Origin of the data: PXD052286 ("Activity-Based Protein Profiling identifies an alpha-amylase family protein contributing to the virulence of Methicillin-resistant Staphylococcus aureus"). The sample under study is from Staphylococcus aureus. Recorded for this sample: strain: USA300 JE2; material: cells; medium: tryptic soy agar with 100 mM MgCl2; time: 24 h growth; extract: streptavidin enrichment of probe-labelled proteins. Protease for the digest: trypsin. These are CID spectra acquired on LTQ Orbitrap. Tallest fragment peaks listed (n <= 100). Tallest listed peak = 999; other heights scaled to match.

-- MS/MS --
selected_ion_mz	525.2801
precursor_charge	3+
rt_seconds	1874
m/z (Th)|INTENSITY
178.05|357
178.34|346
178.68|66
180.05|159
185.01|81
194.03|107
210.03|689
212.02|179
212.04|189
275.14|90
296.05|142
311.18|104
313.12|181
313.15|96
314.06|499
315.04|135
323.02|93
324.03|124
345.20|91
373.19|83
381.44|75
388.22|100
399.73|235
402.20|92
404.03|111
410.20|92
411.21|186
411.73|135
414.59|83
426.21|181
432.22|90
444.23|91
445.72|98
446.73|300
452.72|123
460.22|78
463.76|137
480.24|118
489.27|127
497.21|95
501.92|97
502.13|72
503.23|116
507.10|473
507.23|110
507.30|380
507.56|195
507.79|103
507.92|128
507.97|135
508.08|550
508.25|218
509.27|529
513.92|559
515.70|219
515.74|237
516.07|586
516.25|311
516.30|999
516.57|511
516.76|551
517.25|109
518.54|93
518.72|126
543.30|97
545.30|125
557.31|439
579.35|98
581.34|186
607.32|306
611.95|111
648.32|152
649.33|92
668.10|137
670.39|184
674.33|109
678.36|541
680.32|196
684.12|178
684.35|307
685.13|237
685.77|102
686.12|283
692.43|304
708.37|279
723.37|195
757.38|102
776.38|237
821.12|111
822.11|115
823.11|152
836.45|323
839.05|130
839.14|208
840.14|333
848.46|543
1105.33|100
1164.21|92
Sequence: IIC[Carbamidomethyl]GILQQDSGEIK [0.90]
Monoisotopic mass: 1572.8181 Da | Mass error: +0.2 ppm | Share of listed intensity explained: 10% | Bond coverage: 6 of 13 | Precursor neutral mass: 1572.818 Da
Annotated peaks:
426.21,b4-H2O
444.23,b4
452.72,y8++
509.27,y9++
557.31,b5
648.32,y6
670.39,b6
674.33,y12++
776.38,y7